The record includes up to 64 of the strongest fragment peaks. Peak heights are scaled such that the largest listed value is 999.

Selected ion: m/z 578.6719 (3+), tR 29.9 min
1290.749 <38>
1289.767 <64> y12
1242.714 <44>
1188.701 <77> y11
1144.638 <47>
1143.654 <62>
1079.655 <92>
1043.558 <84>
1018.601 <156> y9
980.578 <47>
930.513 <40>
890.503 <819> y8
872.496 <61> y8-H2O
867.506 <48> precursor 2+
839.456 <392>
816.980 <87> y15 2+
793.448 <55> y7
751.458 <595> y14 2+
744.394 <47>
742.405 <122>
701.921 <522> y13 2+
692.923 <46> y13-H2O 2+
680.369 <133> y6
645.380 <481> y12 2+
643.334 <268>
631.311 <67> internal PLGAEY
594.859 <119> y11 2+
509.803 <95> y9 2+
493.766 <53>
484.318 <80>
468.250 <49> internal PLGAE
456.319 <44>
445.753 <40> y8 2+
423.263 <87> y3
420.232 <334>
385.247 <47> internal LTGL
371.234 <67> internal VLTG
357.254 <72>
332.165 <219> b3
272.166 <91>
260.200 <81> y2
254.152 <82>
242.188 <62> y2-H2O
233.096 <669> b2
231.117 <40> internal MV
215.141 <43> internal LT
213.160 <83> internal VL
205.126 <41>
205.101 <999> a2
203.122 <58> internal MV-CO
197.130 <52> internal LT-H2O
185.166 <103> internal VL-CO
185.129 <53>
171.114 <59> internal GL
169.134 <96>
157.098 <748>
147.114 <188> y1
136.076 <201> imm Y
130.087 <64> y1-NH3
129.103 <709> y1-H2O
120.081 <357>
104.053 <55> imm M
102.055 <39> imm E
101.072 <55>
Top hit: TMVLTGLKPLGAEYLK - confident, 99%
Chemical formula: C80H136N18O22S
Monoisotopic mass: 1732.9797 Da
Share of listed intensity explained: 69%
Backbone bonds with an ion: 12 of 15
Source protein: Oligopeptidase F (DEACI_1797, A0A8S0WN92)
Organism: Acididesulfobacillus acetoxydans

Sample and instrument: Sample source (organism): Acididesulfobacillus acetoxydans. Proteins were digested with trypsin. Acquired on Orbitrap Exploris 480 with HCD.